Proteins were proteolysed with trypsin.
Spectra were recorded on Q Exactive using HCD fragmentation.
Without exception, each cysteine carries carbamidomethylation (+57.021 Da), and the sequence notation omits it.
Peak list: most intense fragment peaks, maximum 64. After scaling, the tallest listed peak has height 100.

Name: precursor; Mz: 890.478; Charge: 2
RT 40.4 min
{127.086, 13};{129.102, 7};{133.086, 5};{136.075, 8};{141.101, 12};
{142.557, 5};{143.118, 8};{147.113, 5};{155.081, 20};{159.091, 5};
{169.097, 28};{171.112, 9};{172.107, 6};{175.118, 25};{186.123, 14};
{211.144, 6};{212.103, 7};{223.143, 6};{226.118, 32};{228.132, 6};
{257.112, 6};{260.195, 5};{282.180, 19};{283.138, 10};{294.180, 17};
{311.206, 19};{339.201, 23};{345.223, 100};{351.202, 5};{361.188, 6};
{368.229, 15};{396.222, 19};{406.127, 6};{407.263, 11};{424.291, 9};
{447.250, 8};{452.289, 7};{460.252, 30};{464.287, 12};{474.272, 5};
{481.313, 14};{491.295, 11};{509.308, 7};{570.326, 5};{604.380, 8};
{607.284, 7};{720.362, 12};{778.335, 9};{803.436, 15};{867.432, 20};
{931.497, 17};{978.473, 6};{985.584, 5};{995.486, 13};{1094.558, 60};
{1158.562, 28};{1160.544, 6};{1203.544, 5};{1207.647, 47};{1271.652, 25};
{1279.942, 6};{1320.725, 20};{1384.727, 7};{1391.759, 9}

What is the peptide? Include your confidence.
1. GLGPALLYQFLM[Oxidation]N[Deamidated]GIR, 99%

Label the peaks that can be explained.
y_1 at 175.118 | y_3 at 345.223 | y_4 at 460.252 | y_5 at 607.284 | y_6 at 720.362 | y_7 at 867.432 | y_8 at 995.486 | y_9 at 1158.562 | y_10 at 1271.652 | y_11 at 1384.727 | b_2 at 171.112 | b_3 at 228.132 | b_5 at 396.222 | b_6 at 509.308 | b_12 at 1320.725 | y_7-CH4SO at 803.436 | y_8-CH4SO at 931.497 | y_8-NH3 at 978.473 | y_9-CH4SO at 1094.558 | y_10-CH4SO at 1207.647 | y_12-CH4SO at 1391.759 | b_6-H2O at 491.295 | b_7-H2O at 604.380 | a_2 at 143.118 | a_5 at 368.229 | a_6 at 481.313 | internal-GP-CO at 127.086 | internal-PA-CO at 141.101 | internal-GP at 155.081 | internal-PA at 169.097 | internal-GPA at 226.118 | internal-PAL at 282.180 | internal-LGPA at 339.201 | imm(Y) at 136.075

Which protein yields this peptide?
Solute carrier family 25 member 35 (Slc25a35, Q5SWT3), residues 65 to 80.

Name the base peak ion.
Ion y_3 is the peak at m/z 345.223: the last 3 residues (GIR), charge 1+.

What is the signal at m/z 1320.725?
Peak at m/z 1320.725, assigned b_12: the first 12 residues (GLGPALLYQFLM), charge 1+.